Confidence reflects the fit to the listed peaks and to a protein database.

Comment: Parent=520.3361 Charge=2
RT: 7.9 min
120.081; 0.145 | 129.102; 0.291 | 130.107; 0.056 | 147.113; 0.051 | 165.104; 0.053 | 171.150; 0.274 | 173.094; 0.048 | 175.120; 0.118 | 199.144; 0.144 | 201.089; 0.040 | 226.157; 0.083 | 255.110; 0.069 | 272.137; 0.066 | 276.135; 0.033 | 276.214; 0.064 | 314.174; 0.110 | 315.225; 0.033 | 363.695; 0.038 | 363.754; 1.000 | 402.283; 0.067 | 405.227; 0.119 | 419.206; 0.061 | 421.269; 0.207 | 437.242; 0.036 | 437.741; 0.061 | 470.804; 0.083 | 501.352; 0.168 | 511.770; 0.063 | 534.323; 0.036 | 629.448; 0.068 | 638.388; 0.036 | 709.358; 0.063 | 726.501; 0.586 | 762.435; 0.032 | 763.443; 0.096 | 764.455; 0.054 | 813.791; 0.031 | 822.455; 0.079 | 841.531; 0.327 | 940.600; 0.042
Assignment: VVDPKVVKR
P(correct): 99%
Also possible: none in contention
Mods: none
Formula: C47H86N14O12
Theoretical neutral mass: 1038.6550 Da
Error: +2.6 ppm
Matched intensity: 67%
Backbone bonds with an ion: 7 of 8
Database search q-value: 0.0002
Source protein: Carbon monoxide dehydrogenase (SAMN02745219_00985, A0A1M6DNM0)
Order taken from the database: V7-K8
Explained peaks: a2 at 171.150, y1 at 175.120, b2 at 199.144, internal PK at 226.157, b3 at 314.174, y5 2+ at 315.225, y6 2+ at 363.754, y3 at 402.283, y7 2+ at 421.269, y8 2+ at 470.804, y4 at 501.352, y5 at 629.448, b6 at 638.388, y6 at 726.501, y7 at 841.531, y8 at 940.600

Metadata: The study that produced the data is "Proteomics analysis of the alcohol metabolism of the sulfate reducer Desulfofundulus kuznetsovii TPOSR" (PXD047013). Organism(s): Desulfofundulus sp. TPOSR. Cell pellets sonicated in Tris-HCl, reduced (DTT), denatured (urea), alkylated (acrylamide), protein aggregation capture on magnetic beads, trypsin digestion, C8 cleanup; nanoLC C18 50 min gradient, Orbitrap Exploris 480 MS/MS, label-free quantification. Recorded for this sample: strain: TPOSR (DSM 110707); genome: GCF_011393055.1; material: cells; treatment: lactate (20 mM) as electron donor; time: mid-exponential phase. Digestion was done with trypsin. For these measurements the instrument was Orbitrap Exploris 480 and fragmentation was done by HCD.